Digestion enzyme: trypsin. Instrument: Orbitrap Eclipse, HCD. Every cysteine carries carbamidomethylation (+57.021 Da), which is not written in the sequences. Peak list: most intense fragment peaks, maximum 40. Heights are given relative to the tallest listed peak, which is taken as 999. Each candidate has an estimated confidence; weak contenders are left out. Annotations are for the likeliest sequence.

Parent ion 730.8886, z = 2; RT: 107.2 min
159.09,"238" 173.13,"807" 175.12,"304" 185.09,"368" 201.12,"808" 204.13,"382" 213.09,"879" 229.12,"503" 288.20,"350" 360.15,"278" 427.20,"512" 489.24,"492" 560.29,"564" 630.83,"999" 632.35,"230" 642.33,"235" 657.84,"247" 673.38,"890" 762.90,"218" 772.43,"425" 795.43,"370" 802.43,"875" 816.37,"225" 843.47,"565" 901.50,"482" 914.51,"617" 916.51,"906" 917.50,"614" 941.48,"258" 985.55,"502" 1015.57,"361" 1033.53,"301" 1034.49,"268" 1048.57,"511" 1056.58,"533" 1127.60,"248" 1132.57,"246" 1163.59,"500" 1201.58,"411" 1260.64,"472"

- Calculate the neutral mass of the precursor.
  Using (m/z − 1.00728) × 2, the mass is 1459.763 Da.

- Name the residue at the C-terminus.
  Arginine, R.

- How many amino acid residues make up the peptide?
  It contains 16 residues.

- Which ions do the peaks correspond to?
  175.12: y1
489.24: y5
560.29: y6
772.43: y8
843.47: y9
914.51: y10
985.55: y11
1056.58: y12
1127.60: y13
901.50: b10

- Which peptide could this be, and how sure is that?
  1. GLYAAAAAVLAGAEGR [good, 90%]

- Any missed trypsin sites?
  Missed cleavages: none.

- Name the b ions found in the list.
  b10.

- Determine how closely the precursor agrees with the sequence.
  The calculated m/z is 730.8964, so the error is -10.7 ppm.

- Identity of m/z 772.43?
  The ion at m/z 772.43 is y8, corresponding to the last 8 residues (VLAGAEGR), charge 1+.